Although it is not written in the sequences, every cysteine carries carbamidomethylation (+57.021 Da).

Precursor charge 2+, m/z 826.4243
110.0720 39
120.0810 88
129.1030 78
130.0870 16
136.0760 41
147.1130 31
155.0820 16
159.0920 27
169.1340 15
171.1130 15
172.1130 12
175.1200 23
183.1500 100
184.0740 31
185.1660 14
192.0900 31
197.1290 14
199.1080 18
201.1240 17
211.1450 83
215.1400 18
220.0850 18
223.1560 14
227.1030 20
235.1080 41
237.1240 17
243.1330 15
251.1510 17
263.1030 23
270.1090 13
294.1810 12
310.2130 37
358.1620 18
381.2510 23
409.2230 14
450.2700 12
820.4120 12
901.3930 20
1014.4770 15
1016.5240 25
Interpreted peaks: y1 +K = 147.1130; y2 +F = 294.1810; y8 = 901.3930; y9 +I = 1014.4770; b2 +PI = 211.1450; b3 +V = 310.2130; b4 +A = 381.2510; y1-18 = 129.1030; y1-17 = 130.0870; a2 = 183.1500; internal VA = 171.1130; immonium F = 120.0810; immonium W = 159.0920
Putative peptide: PIVAWAIGTCASMFK
Certainty: 99%
Formula: C76H118N18O19S2 | Theoretical neutral mass: 1650.8262 Da | Precursor mass error: +4.7 ppm | Bond coverage: 7 of 14 | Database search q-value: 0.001 | Source protein: Probable ATP-citrate synthase subunit 1 (B14D6.310, Q8X097) | Order taken from the database: P1-I2, W5-A6, G8-M13

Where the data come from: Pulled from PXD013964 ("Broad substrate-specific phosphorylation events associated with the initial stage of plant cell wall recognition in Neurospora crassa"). The analysed material came from Neurospora crassa. Conditions of this sample: strain: FGSC 2489; genotype: wild type; medium: Vogel's salts, pre-grown on 2% sucrose; treatment: cellobiose; dose: 0.5%; time: 2 minute. Enzymatic digestion was performed using trypsin. MS/MS acquired on Q Exactive.